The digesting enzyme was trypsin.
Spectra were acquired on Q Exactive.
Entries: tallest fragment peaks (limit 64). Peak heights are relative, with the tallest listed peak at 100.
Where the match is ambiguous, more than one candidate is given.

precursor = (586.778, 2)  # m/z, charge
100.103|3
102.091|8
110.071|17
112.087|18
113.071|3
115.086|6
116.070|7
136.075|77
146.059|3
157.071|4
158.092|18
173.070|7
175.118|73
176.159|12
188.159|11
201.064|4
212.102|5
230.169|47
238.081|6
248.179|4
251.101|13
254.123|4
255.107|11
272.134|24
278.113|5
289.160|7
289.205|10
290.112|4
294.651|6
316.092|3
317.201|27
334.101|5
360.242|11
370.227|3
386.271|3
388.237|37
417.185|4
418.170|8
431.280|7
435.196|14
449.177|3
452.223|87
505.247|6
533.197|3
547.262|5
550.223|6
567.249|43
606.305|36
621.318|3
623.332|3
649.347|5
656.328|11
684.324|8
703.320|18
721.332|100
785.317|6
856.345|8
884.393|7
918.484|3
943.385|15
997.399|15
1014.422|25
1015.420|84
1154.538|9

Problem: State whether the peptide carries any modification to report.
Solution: Yes, it is modified: a TMT 6/10/11-plex tag on the N-terminus and dioxidation on W3.

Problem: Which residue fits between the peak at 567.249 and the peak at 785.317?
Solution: A residue mass of 218.069, that of tryptophan (W) with dioxidation, matches the observed gap of 218.068.

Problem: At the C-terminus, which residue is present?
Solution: Residue: arginine (R).

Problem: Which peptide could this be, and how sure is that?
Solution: [TMT6plex]-SAW[Dioxidation]DYNR
Reliability: strong

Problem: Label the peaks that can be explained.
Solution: y1 = 175.118 | y2 = 289.160 | y3 = 452.223 | y4 = 567.249 | y5 = 785.317 | b1 = 317.201 | b2 = 388.237 | b3 = 606.305 | b4 = 721.332 | b5 = 884.393 | y1-NH3 = 158.092 | y2-NH3 = 272.134 | y3-NH3 = 435.196 | y4-NH3 = 550.223 | b2-H2O = 370.227 | b4-H2O = 703.320 | a1 = 289.205 | a2 = 360.242 | internal YN = 278.113 | internal AW[Dioxidation] = 290.112 | internal W[Dioxidation]D = 334.101 | immonium R-NH3 = 112.087 | immonium Y = 136.075 | intact tag = 230.169

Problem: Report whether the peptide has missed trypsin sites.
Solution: No.

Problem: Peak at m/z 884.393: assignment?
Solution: The m/z 884.393 peak is b5, meaning the first 5 residues (SAWDY), charge 1+.

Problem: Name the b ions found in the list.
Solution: b1, b2, b3, b4 and b5.